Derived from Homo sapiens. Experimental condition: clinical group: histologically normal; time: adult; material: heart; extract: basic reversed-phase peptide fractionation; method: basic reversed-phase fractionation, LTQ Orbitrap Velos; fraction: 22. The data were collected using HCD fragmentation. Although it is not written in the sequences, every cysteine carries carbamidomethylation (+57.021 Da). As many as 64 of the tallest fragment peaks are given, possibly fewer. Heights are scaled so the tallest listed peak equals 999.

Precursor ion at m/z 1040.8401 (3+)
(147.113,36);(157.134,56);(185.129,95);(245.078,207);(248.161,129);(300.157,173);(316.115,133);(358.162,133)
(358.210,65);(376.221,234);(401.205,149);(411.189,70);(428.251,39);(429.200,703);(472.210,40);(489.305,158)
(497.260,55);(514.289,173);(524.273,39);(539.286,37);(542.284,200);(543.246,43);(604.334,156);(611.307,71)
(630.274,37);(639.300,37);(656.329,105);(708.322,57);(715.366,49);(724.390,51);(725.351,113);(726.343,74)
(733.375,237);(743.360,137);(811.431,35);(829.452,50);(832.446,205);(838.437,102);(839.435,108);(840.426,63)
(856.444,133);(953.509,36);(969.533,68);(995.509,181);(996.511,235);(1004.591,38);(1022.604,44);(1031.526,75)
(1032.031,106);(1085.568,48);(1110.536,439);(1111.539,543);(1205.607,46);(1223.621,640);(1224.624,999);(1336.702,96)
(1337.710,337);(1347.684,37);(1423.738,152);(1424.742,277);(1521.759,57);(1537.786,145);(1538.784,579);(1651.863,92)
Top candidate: N(deam)DILDEANRLADEINSIIDYVEDIQTK (confidence 0.30); else NDILDEANRLADEIN(deam)SIIDYVEDIQTK (confidence 0.30); else NDILDEAN(deam)RLADEINSIIDYVEDIQTK (confidence 0.15); else NDILDEANRLADEINSIIDYVEDIQTK with an M+1 precursor (confidence 0.05)
From protein: Laminin subunit alpha-2 (LAMA2, P24043) | Position in protein: 1836-1862
Fragment ions, taking the likeliest candidate: [(429.200, "int. LDEA"), (1223.621, "y10"), (1111.539, "y9 isotope"), (1110.536, "y9"), (733.375, "y6"), (376.221, "y3"), (832.446, "y7"), (995.509, "y8"), (300.157, "int. LAD"), (489.305, "y4"), (604.334, "y5"), (1423.738, "y12"), (1537.786, "y13"), (316.115, "int. DEA"), (358.162, "int. LDE"), (248.161, "y2"), (1032.031, "y18-NH3 2+ isotope"), (1336.702, "y11"), (1031.526, "y18-NH3 2+"), (358.210, "y3-H2O"), (715.366, "y6-H2O"), (1205.607, "y10-H2O"), (428.251, "int. INSI"), (147.113, "y1")]